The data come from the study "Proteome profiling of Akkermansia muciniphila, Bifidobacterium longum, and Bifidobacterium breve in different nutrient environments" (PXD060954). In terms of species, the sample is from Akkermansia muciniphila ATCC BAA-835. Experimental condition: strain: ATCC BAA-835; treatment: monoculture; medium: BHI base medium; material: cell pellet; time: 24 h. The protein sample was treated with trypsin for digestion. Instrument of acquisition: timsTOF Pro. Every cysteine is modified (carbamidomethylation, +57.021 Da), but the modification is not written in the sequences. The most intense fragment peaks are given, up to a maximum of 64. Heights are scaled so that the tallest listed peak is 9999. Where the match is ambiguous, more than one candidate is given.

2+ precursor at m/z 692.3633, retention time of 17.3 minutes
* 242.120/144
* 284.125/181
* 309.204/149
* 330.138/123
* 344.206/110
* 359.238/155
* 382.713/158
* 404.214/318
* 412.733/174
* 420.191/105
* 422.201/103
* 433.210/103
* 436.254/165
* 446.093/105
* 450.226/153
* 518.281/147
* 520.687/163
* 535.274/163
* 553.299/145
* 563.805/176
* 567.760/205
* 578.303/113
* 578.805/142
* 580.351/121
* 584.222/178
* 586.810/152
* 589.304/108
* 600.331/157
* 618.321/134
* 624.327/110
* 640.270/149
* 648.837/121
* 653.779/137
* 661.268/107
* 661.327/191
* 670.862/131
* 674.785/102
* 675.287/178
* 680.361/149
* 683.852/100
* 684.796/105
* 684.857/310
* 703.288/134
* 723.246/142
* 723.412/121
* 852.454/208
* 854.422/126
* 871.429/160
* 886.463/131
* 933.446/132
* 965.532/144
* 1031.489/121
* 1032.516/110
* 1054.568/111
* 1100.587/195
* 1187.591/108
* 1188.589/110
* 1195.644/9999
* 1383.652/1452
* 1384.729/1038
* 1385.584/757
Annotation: y3 (404.214) | y5 (661.327) | y10 (1195.644) | b6 (624.327) | b7 (723.412) | y7-NH3 (871.429) | prec-NH3^2 (683.852) | PPLQ internal (436.254)
Peptide: STPPLQVWAQEK
ID confidence: likely
Lower-ranked matches: none in contention